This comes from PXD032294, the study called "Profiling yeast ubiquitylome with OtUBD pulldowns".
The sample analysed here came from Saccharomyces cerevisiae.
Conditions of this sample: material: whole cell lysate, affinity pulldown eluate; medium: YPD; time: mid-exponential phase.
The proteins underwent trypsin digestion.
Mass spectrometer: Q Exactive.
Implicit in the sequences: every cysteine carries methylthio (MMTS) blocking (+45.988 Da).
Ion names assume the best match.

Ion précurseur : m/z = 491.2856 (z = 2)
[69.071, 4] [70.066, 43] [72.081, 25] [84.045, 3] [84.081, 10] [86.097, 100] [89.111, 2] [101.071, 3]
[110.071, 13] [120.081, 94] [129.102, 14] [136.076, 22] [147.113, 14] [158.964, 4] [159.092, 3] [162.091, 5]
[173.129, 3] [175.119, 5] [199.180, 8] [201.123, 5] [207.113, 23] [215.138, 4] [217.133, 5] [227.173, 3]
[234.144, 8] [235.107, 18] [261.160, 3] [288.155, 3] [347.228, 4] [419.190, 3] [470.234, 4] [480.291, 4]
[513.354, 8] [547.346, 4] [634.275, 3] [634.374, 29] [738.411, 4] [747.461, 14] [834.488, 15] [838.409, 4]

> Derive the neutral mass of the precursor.
980.557 Da, calculated as (m/z − 1.00728) × 2.

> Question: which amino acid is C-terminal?
Residue: lysine (K).

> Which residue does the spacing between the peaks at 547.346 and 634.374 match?
The residue mass of serine (S) is 87.032, which matches the gap of 87.028.

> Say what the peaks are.
147.113 = y1 | 234.144 = y2 | 347.228 = y3 | 547.346 = y5 | 634.374 = y6 | 747.461 = y7 | 834.488 = y8 | 235.107 = b2 | 129.102 = y1-H2O | 207.113 = a2 | 173.129 = int(SI-CO) | 199.180 = int(IL-CO) | 201.123 = int(SI) | 227.173 = int(IL) | 288.155 = int(SIS) | 84.081 = imm(K-NH3) | 86.097 = imm(L/I) | 120.081 = imm(F)

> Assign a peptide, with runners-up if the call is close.
1. FSISSILSK - confident, 99%